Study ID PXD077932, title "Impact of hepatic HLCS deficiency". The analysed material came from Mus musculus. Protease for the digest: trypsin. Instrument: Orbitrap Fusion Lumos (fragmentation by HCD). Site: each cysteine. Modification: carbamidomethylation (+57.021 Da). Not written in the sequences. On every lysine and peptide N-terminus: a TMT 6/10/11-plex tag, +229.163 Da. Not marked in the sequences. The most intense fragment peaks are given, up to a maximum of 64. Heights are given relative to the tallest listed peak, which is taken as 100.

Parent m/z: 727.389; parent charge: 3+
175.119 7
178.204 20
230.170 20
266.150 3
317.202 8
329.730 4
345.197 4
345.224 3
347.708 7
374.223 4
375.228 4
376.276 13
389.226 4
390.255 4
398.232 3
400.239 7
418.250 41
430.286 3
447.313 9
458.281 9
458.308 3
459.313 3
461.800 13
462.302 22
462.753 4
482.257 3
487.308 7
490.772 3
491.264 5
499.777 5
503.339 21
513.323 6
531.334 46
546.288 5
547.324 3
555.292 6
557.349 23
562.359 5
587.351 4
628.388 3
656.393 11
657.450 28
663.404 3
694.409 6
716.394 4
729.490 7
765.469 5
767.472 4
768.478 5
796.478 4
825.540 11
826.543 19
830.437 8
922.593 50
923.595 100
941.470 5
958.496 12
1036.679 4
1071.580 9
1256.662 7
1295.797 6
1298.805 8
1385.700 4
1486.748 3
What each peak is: y1 = 175.119, y3 = 345.224, y4 = 458.308, y5 = 587.351, y6 = 716.394, y7 = 830.437, y8 = 958.496, y9 = 1071.580, y11 = 1256.662, y12 = 1385.700, y13 = 1486.748, b1 = 345.197, b2 = 458.281, b3 = 557.349, b4 = 694.409, b4++ = 347.708, b5++ = 398.232, b6++ = 462.753, b7++ = 491.264, b8++ = 555.292, y8-NH3 = 941.470, b5-H2O++ = 389.226, b7-H2O++ = 482.257, b8-H2O++ = 546.288, a1 = 317.202, a2 = 430.286, tag ion = 230.170
Candidate sequences:
* DLVHTEGQLQNEEIVAR	near certain
Modifications: only the fixed ones
Calculated mass: 2179.1436 Da
Bond coverage: 15 of 16
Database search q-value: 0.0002
Protein: Intraflagellar transport protein 25 homolog (Ift25, Q9D6H2)
Residues: 92-108
Species: Mus musculus
Precursor neutral mass: 2179.145 Da